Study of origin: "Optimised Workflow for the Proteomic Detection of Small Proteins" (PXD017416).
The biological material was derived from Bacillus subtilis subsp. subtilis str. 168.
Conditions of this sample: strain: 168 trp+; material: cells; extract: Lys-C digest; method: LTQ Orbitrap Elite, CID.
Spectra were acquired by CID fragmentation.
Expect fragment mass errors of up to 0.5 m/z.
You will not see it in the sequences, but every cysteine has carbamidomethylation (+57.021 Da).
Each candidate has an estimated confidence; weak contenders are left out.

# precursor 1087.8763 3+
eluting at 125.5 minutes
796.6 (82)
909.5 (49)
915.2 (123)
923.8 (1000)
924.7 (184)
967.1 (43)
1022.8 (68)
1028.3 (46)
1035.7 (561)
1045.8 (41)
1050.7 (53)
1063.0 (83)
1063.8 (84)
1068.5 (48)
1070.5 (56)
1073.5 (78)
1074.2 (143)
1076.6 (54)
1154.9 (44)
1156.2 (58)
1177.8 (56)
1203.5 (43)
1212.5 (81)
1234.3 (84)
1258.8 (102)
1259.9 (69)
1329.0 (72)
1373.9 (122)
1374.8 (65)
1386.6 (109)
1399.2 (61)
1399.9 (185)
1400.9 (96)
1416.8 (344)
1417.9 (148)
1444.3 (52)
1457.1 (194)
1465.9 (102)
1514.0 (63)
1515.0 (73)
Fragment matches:
- 923.8: y17(2+)
- 1416.8: b13
- 1399.9: b13-NH3
- 1417.9: b13 iso1
- 1373.9: y13-H2O
- 1400.9: b13-NH3 iso1
- 796.6: y7
- 1515.0: y28-H2O(2+)
- 1022.8: y9
- 1514.0: b14
- 909.5: y8
Best match: [Carbamyl]-DGIPGRVATVEYDPNRSANIALINYADGEK, probability 0.25; or anything else, probability 0.75
Observed mass: 3260.607 Da